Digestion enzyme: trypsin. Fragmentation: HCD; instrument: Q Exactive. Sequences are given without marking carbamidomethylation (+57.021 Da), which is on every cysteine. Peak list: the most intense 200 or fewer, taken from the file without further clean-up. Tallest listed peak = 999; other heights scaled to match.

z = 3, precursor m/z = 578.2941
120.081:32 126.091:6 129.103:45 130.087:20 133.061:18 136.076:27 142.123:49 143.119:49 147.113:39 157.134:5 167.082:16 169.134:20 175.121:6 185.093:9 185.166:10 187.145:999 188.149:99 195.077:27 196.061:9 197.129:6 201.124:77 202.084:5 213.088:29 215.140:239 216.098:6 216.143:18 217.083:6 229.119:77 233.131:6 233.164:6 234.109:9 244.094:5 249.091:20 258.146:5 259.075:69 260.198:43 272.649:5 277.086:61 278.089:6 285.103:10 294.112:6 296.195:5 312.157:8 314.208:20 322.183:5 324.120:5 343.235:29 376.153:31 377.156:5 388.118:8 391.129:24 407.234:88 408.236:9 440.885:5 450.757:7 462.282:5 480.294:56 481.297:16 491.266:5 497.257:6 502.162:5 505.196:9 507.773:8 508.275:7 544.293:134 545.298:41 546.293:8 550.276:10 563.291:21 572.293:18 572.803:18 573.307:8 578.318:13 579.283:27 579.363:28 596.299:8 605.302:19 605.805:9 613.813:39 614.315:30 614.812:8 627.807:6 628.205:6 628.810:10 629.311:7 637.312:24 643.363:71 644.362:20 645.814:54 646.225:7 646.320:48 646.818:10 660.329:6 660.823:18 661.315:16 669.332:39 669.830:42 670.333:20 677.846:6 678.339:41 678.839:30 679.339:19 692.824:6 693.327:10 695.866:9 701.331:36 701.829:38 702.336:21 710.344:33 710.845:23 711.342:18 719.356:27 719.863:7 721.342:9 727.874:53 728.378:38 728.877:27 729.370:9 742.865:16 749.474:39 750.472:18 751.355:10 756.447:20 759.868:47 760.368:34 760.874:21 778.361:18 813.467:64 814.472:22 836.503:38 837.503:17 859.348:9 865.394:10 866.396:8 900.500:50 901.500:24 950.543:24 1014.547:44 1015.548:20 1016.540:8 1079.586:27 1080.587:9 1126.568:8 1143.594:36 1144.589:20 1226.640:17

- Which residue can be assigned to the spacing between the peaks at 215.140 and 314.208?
  The gap equals 99.068 and corresponds to valine (V), which has a residue mass of 99.068.

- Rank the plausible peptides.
  TIVEM[Oxidation]ENSGLVHM[Oxidation]LK
ID confidence: high, 99%

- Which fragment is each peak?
  129.103 y1-H2O, 130.087 y1-NH3, 147.113 y1, 187.145 a2, 188.149 a2 13C, 197.129 b2-H2O, 201.124 internal VE-CO, 202.084 internal NS, 215.140 b2, 216.098 internal EN-CO, 216.143 b2 13C, 229.119 internal VE, 244.094 internal EN, 249.091 internal EM[Oxidation]-CO, 258.146 internal SGL, 259.075 internal EM[Oxidation]-H2O, 260.198 y2, 272.649 y4^2+, 277.086 internal EM[Oxidation], 278.089 internal EM[Oxidation] 13C, 285.103 internal HM[Oxidation], 296.195 b3-H2O, 314.208 b3, 322.183 y5^2+, 343.235 y3-CH4SO, 376.153 internal VEM[Oxidation], 377.156 internal VEM[Oxidation] 13C, 391.129 internal M[Oxidation]EN, 407.234 y3, 408.236 y3 13C, 450.757 y8^2+, 480.294 y4-CH4SO, 481.297 y4-CH4SO 13C, 497.257 internal LVHM[Oxidation], 505.196 internal VEM[Oxidation]E, 507.773 y9^2+, 508.275 y9^2+ 13C, 544.293 y4, 545.298 y4 13C, 563.291 y10-H2O^2+, 572.293 y10^2+, 579.363 y5-CH4SO, 613.813 y11-CH4SO^2+, 614.315 y11-CH4SO^2+ 13C, 614.812 y11-CH4SO^2+ 13C2, 643.363 y5, 644.362 y5 13C, 645.814 y11^2+, 646.320 y11^2+ 13C, 646.818 y11^2+ 13C2, 678.339 y12-CH4SO^2+, 678.839 y12-CH4SO^2+ 13C, 679.339 y12-CH4SO^2+ 13C2, 701.829 y12-NH3^2+, 702.336 y12-NH3^2+ 13C, 710.344 y12^2+, 710.845 y12^2+ 13C, 711.342 y12^2+ 13C2, 727.874 y13-CH4SO^2+, 728.378 y13-CH4SO^2+ 13C, 728.877 y13-CH4SO^2+ 13C2, 749.474 y7-CH4SO, 750.472 y7-CH4SO 13C, 751.355 y13-NH3^2+, 756.447 y6, 759.868 y13^2+, 760.368 y13^2+ 13C, 760.874 y13^2+ 13C2, 813.467 y7, 814.472 y7 13C, 836.503 y8-CH4SO, 837.503 y8-CH4SO 13C, 900.500 y8, 901.500 y8 13C, 950.543 y9-CH4SO, 1014.547 y9, 1015.548 y9 13C, 1079.586 y10-CH4SO, 1080.587 y10-CH4SO 13C, 1126.568 y10-NH3, 1143.594 y10, 1144.589 y10 13C